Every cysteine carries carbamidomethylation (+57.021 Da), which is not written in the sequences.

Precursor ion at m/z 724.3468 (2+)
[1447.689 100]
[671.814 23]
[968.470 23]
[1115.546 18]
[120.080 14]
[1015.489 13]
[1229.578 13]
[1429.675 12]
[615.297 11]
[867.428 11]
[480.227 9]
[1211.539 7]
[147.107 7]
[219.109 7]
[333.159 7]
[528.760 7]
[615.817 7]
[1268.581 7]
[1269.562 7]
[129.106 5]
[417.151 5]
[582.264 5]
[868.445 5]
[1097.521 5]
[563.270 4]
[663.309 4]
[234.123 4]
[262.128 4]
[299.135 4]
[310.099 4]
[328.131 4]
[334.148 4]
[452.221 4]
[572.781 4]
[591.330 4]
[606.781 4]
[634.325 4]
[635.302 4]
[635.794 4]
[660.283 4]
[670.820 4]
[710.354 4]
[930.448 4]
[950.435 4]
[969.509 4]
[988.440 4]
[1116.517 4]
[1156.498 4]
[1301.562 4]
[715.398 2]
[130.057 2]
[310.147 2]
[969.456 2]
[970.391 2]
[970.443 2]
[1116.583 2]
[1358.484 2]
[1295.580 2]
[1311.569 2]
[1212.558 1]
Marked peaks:
y7 867.428
y8 968.470
y9 1115.546
y10 1229.578
y10(2+) 615.297
b2 219.109
b3 333.159
b4 480.227
b11 1301.562
y9-18 1097.521
y10-17 1212.558
y10-17(2+) 606.781
b5-18 563.270
b8-17 970.391
parent 1447.689
immonium F 120.080
Peptide: FANFTNYEDAKK
P(correct): 90%
Other contenders: -
Mods: none
Molecular formula: C66H94N16O21
Error: +0.8 ppm
Share of listed intensity explained: 53%
Bond coverage: 5 of 11
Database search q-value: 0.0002
Observed mass: 1446.679 Da

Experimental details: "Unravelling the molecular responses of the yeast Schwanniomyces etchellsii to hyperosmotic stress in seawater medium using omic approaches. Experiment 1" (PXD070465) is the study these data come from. Conditions of this sample: organism: Schwanniomyces etchellsii; strain: CECT 11406; material: yeast cells. enzyme=trypsin. Measurements were performed with TripleTOF 6600+ as the instrument.